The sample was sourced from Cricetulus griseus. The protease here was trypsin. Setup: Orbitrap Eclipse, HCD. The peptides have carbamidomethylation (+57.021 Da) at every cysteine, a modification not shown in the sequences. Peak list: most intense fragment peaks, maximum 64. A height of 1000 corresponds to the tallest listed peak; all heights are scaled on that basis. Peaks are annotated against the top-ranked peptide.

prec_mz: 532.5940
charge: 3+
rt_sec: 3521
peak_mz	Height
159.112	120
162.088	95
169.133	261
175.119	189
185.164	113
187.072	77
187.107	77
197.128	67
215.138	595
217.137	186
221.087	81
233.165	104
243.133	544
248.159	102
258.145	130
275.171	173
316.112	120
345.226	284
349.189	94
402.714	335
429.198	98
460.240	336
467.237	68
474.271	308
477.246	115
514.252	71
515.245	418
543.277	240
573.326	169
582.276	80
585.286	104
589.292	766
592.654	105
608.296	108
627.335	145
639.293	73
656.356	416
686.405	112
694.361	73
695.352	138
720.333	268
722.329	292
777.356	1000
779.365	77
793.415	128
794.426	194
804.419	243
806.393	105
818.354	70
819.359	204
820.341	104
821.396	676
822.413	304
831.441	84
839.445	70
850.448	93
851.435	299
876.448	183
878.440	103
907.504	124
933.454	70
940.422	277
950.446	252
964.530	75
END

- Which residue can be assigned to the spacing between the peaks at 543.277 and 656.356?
  The residue mass of leucine or isoleucine (L/I) is 113.084, which matches the gap of 113.079.

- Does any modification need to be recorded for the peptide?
  No modification to report.

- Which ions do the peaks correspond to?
  175.12 = y1 +R, 345.23 = y3 +GI, 474.27 = y4 +E, 589.29 = y5 +D, 720.33 = y6 +M, 777.36 = y7 +G, 940.42 = y8 +Y, 543.28 = b5, 656.36 = b6 +I, 876.45 = b8 +YG, 316.11 = int. GEE, 429.20 = int. GEEI

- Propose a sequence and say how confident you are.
  VKGEEIYGMDEGIR (prob. 0.99)

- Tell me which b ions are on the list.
  b5, b6 and b8.

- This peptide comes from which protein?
  Importin-9 (I79_004830, G3H3I2), residues 862 to 875; the same sequence is also encoded elsewhere (other genes: 2).